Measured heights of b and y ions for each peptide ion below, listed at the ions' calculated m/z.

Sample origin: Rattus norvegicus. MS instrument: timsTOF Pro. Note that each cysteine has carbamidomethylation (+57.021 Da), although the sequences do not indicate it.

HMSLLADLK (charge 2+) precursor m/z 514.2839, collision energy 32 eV
260.20: 999 <y2>
269.11: 946 <b2>
446.26: 839 <y4>
759.46: 723 <y7>
890.50: 680 <y8>
356.14: 659 <b3>
768.37: 563 <b7>
559.34: 542 <y5>
582.31: 521 <b5>
653.34: 436 <b6>
469.22: 106 <b4>

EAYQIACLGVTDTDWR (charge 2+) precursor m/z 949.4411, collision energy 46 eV
949.44: 999 <y8>
793.35: 622 <y6>
364.15: 524 <b3>
836.36: 503 <b7>
949.44: 356 <b8>
676.33: 321 <b6>
1222.55: 314 <y10>
1293.59: 280 <y11>
605.29: 210 <b5>

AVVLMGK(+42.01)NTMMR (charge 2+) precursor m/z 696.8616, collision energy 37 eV
383.27: 999 <b4>
879.42: 996 <y7>
822.40: 524 <y6>
652.29: 400 <y5>
270.18: 396 <b3>
1010.46: 347 <y8>
538.25: 259 <y4>
571.33: 246 <b6>
1123.54: 246 <y9>
741.43: 242 <b7>
514.31: 239 <b5>
1222.61: 147 <y10>
956.52: 128 <b9>
1321.68: 62 <y11>
437.20: 59 <y3>

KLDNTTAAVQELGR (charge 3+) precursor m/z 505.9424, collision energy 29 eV
744.39: 999 <b7>
914.49: 458 <b9>
701.39: 413 <y6>
772.43: 369 <y7>
843.47: 310 <y8>
815.43: 285 <b8>
602.33: 266 <y5>
474.27: 177 <y4>
572.30: 133 <b5>
671.35: 133 <b13^2>
586.30: 49 <b11^2>

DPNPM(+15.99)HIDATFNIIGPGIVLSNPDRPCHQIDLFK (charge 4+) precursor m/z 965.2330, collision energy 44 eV
685.30: 999 <b12^2>
741.84: 470 <b13^2>
1103.58: 433 <y19^2>
628.27: 382 <b11^2>
863.92: 301 <y14^2>
826.89: 294 <b15^2>
798.38: 268 <b14^2>
554.74: 257 <b10^2>
970.00: 253 <y16^2>
1055.05: 253 <y18^2>
1188.63: 239 <y21^2>
920.46: 217 <y15^2>
1132.09: 209 <y20^2>
820.40: 198 <y13^2>
407.27: 176 <y3>
821.36: 169 <b7>
1482.67: 151 <b13>
1313.68: 140 <y10>
1007.43: 129 <b9>
522.29: 99 <y4>
1369.58: 88 <b12>
900.49: 84 <y7>
936.39: 73 <b8>
1302.19: 70 <y23^2>
1255.54: 40 <b11>

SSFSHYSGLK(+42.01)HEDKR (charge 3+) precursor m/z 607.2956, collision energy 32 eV
303.21: 999 <y2>
556.30: 521 <y9^2>
706.36: 464 <y11^2>
749.87: 412 <y12^2>
1136.54: 364 <b10>
759.34: 346 <b13^2>
484.27: 337 <y7^2>
823.38: 333 <b14^2>
637.83: 294 <y10^2>
409.17: 272 <b4>
823.41: 272 <y13^2>
709.29: 267 <b6>
854.45: 267 <y6>
418.24: 263 <y3>
546.23: 263 <b5>
1024.55: 263 <y8>
547.28: 259 <y4>
1274.65: 245 <y10>
684.34: 228 <y5>
853.35: 219 <b8>
966.43: 153 <b9>

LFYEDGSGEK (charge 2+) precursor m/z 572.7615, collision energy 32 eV
721.30: 999 <y7>
884.36: 941 <y8>
1031.43: 369 <y9>
592.26: 353 <y6>
276.16: 292 <y2>
477.23: 284 <y5>
553.27: 269 <b4>
668.29: 254 <b5>
420.21: 223 <y4>
869.37: 204 <b8>

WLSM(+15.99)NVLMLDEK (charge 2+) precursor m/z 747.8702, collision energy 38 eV
748.39: 999 <y6>
391.18: 789 <y3>
300.17: 739 <b2>
1195.57: 699 <y10>
504.27: 679 <y4>
276.16: 629 <y2>
1108.54: 589 <y9>
961.50: 529 <y8>
860.43: 519 <b7>
847.46: 330 <y7>
635.31: 100 <y5>
387.20: 90 <b3>